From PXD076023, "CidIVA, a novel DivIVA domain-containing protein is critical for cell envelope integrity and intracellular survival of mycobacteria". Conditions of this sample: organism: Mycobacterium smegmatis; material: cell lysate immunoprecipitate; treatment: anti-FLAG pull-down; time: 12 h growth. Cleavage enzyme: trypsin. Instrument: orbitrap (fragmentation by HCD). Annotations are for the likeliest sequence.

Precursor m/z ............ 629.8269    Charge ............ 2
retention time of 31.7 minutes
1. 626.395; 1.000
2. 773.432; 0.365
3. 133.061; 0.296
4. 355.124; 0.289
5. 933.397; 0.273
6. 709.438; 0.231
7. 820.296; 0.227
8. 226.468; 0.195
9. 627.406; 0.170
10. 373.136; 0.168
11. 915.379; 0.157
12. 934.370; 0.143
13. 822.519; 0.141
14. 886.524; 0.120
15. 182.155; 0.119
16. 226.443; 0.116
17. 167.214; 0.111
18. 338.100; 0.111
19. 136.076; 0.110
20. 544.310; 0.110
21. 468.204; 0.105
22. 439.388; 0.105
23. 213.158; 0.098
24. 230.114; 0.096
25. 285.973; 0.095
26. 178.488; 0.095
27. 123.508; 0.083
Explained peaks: 626.395: y5, 773.432: y6, 886.524: y7, 373.136: b3, 709.438: y6-CH4SO, 822.519: y7-CH4SO, 355.124: b3-H2O, 468.204: b4-H2O
Candidates, best first: {"ENEIM(+15.99)PIQIR": 0.80, "none of these": 0.20}
Measured neutral mass: 1257.639 Da